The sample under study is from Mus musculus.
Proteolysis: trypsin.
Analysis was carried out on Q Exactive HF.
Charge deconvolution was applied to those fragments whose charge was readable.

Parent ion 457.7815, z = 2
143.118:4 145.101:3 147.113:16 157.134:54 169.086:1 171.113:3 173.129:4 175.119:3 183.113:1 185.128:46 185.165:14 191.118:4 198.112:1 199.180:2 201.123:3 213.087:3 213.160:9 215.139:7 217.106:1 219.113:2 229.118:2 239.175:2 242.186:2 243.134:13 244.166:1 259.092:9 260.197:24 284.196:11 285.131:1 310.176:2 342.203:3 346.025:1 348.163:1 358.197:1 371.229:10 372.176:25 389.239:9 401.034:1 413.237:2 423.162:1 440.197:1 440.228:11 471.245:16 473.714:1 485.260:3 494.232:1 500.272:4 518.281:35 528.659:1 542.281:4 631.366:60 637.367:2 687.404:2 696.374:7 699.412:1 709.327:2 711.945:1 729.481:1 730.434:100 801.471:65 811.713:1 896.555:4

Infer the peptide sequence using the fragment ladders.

The precursor sits at m/z 457.7815 with charge 2+, so the neutral mass is 913.548 Da.

y fragments, read from the C-terminus, starting with one water and one proton (19.018):
y1 147.113: +128.095 = K
y2 260.197: +113.084 = L/I
y3 389.239: +129.042 = E
y4 518.281: +129.042 = E
y5 631.366: +113.085 = L/I
y6 730.434: +99.068 = V
y7 801.471: +71.037 = A
Step from the last y ion to MH+: 113.08 = L/I

With a proton (1.007) as the starting point, the b ladder from the N-terminus reads:
b2 185.128: +184.121 = maybe A + L/I; order not shown
b3 284.196: +99.068 = V

Calculated mass 913.548 Da; matched peptide LAVLEEIK. The ladders do not distinguish L from I.

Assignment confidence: very high
Assignments: 730.434 = y6, 801.471 = y7, 631.366 = y5, 157.134 = a2, 185.128 = b2, 518.281 = y4, 372.176 = int. LEE, 260.197 = y2, 471.245 = int. VLEE, 147.113 = y1, 185.165 = int. VL-CO, 243.134 = int. LE, 284.196 = b3, 371.229 = y3-H2O, 213.160 = int. VL, 259.092 = int. EE, 389.239 = y3, 215.139 = int. LE-CO, 500.272 = y4-H2O, 143.118 = int. AV-CO, 171.113 = int. AV, 485.260 = int. LEEI, 342.203 = int. VLE, 242.186 = y2-H2O, 413.237 = int. AVLE